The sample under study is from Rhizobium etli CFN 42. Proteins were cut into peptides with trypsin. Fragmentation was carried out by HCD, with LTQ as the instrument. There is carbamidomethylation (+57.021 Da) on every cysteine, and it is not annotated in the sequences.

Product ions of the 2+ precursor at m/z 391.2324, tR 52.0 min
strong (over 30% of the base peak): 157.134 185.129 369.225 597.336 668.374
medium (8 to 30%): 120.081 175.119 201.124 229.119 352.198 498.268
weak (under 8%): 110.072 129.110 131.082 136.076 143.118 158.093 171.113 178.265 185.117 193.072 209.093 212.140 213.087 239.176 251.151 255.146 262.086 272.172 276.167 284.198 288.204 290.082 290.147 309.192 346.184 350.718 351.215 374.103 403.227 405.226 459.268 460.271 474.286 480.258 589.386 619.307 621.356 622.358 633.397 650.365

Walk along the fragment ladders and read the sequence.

Precursor m/z 391.2324, charge 2+, neutral mass 780.450 Da.

Stepping through the y ions from the C-terminus, beginning from water plus a proton (19.018):
y1 175.119: +156.101 = R
y2 272.172: +97.053 = P
y3 369.225: +97.053 = P
y4 498.268: +129.043 = E
y5 597.336: +99.068 = V
y6 668.374: +71.038 = A
Last y -> MH+ (whole peptide): 113.08 = L/I

The b series is read from the N-terminus and starts from a proton (1.007):
b2 185.129: +184.122 = a gap that fits A + L/I (order open)
b3 284.198: +99.069 = V

The match is the peptide IAVEPPR. Its calculated mass is 780.449 Da. Note that the steps do not separate L from I.

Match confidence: 99%
Peak annotations:
* 369.225 = y3
* 668.374 = y6
* 597.336 = y5
* 157.134 = a2
* 185.129 = b2
* 498.268 = y4
* 175.119 = y1
* 352.198 = y3-NH3
* 201.124 = internal VE-CO
* 229.119 = internal VE
* 480.258 = y4-H2O
* 143.118 = internal AV-CO
* 351.215 = y3-H2O
* 255.146 = y2-NH3
* 171.113 = internal AV
* 272.172 = y2
* 284.198 = b3
* 158.093 = y1-NH3
* 650.365 = y6-H2O